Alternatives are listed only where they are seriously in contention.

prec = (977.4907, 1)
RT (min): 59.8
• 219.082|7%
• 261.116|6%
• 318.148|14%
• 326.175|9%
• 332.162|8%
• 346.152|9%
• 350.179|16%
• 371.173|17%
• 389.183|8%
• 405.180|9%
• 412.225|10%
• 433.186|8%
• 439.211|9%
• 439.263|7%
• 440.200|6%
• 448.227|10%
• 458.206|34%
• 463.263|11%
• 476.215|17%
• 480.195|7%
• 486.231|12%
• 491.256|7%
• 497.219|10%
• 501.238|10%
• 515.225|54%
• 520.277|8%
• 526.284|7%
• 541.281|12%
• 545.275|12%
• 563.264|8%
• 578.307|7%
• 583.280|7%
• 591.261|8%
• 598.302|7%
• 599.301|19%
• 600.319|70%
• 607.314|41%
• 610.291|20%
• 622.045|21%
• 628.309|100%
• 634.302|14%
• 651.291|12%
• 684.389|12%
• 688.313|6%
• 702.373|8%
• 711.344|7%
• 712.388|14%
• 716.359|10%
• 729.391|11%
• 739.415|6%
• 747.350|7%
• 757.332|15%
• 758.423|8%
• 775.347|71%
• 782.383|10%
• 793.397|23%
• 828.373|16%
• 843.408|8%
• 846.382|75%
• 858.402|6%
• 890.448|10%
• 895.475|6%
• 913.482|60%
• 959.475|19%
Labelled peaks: 350.179 = y3; 463.263 = y4; 520.277 = y5; 607.314 = y6; 793.397 = y7; 890.448 = y8; 371.173 = b3; 458.206 = b4; 515.225 = b5; 628.309 = b6; 775.347 = b7; 846.382 = b8; 332.162 = y3-18; 729.391 = y7-64; 440.200 = b4-18; 497.219 = b5-18; 610.291 = b6-18; 711.344 = b7-64; 757.332 = b7-18; 782.383 = b8-64; 828.373 = b8-18; 600.319 = a6; 747.350 = a7; 913.482 = precursor-64; 959.475 = precursor-18; 219.082 = int. M(+15.99)A; 318.148 = int. GLM(+15.99); 389.183 = int. GLM(+15.99)A; 405.180 = int. SGLM(+15.99); 541.281 = int. PWSGL; 688.313 = int. PWSGLM(+15.99)
Peptide: SPWSGLM(+15.99)AL (confidence 0.99)
Modifications: oxidation on M7; Precursor error: +15.0 ppm; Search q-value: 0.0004; Protein match: Dolichyl-diphosphooligosaccharide--protein glycosyltransferase subunit STT3B (STT3B, Q8TCJ2); Position in protein: 18-26; Observed mass: 976.483 Da

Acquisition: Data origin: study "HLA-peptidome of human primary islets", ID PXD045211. The material is from Homo sapiens. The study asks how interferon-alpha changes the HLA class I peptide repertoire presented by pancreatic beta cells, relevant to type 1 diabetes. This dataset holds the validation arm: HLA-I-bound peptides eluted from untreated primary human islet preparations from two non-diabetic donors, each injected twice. Sample conditions: material: pancreatic islets; clinical group: non-diabetic donor; treatment: none (untreated); extract: HLA class I-bound peptides (W6/32 immunoprecipitation). Undigested sample; no protease applied. Acquisition was done on timsTOF SCP.